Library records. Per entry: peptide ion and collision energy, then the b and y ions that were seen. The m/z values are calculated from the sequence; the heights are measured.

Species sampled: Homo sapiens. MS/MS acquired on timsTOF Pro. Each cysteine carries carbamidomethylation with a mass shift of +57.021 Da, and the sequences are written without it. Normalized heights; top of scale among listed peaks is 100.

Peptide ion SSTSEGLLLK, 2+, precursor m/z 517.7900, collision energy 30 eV
543.386 <100> = y5+
860.509 <99> = y8+
373.281 <85> = y3+
672.429 <62> = y6+
759.461 <56> = y7+
947.541 <44> = y9+
486.365 <30> = y4+

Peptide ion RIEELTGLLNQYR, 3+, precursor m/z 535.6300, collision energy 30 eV
641.362 <100> = b5+
580.284 <93> = y4+
912.515 <82> = b8+
399.235 <74> = b3+
1025.599 <66> = b9+
799.431 <64> = b7+
863.473 <63> = y7+
528.278 <62> = b4+
806.452 <58> = y6+
742.409 <58> = b6+
693.368 <51> = y5+
466.241 <34> = y3+
964.521 <33> = y8+

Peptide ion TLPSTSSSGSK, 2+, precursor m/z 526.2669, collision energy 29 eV
837.395 <100> = y9+
552.262 <35> = y6+
653.310 <32> = y7+
291.166 <30> = y3+
465.230 <28> = y5+
740.342 <27> = y8+

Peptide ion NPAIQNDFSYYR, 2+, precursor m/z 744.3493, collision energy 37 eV
588.278 <100> = y4+
212.103 <54> = b2+
1092.474 <43> = y8+
850.373 <41> = y6+
735.346 <40> = y5+
964.416 <34> = y7+
396.224 <33> = b4+
1205.559 <27> = y9+
753.353 <24> = b7+

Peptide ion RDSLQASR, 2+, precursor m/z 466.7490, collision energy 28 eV
661.363 <100> = y6+
359.167 <9> = b3+
472.251 <6> = b4+
600.310 <5> = b5+
671.347 <3> = b6+
262.151 <2> = y2+
574.331 <2> = y5+
758.379 <2> = b7+
272.135 <2> = b2+

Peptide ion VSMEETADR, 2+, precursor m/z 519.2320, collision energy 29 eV
720.316 <100> = y6+
591.273 <88> = y5+
462.231 <76> = y4+
938.388 <70> = y8+
851.356 <66> = y7+
361.183 <35> = y3+

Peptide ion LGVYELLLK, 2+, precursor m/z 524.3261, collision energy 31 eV
486.365 <100> = y4+
615.408 <93> = y5+
934.561 <78> = y8+
373.281 <67> = y3+
778.471 <65> = y6+
260.197 <62> = y2+
788.455 <55> = b7+
562.287 <48> = b5+
433.245 <41> = b4+
675.371 <36> = b6+
877.539 <29> = y7+